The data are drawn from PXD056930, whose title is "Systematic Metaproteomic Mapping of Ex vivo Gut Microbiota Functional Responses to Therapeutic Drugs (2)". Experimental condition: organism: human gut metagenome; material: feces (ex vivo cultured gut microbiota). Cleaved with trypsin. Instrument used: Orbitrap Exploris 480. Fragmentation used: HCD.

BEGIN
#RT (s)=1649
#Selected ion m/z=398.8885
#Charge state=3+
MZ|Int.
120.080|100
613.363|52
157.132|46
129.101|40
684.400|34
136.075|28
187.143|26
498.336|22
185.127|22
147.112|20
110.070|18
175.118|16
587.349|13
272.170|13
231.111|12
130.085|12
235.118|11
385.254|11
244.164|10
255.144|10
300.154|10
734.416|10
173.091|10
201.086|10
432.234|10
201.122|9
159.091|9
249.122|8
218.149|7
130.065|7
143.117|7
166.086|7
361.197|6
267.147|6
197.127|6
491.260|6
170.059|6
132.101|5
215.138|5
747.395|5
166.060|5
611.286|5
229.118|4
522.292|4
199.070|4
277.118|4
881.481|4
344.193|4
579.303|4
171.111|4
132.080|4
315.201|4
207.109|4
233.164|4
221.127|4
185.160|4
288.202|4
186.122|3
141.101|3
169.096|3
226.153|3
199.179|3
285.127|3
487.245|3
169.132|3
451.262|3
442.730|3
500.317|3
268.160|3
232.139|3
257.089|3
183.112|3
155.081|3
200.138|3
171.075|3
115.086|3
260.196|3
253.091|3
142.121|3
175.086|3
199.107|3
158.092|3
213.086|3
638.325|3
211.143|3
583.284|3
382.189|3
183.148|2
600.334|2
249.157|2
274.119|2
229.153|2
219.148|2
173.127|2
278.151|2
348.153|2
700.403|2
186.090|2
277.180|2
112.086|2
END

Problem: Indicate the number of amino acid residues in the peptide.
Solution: The peptide is 11 residues long.

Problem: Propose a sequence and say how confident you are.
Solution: LEAFFSGKAPK
Confidence in the match: 0.98

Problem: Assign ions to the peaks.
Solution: 120.080 (imm F); 129.101 (y(1)-H2O+); 147.112 (y(1)+); 587.349 (y(6)+); 130.085 (y(1)-NH3+); 244.164 (y(2)+); 734.416 (y(7)+); 215.138 (a(2)+); 881.481 (y(8)+); 344.193 (int. SGKA); 315.201 (y(3)+); 226.153 (y(2)-H2O+); 500.317 (y(5)+); 348.153 (int. EAF)

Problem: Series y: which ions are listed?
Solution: y1, y2, y3, y5, y6, y7 and y8.

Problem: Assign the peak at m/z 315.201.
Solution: The ion observed at m/z 315.201 is y(3)+. It represents the last 3 residues (APK), charge 1+.

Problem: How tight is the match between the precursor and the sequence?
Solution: Theoretical m/z = 398.8888, thus error = -0.7 ppm.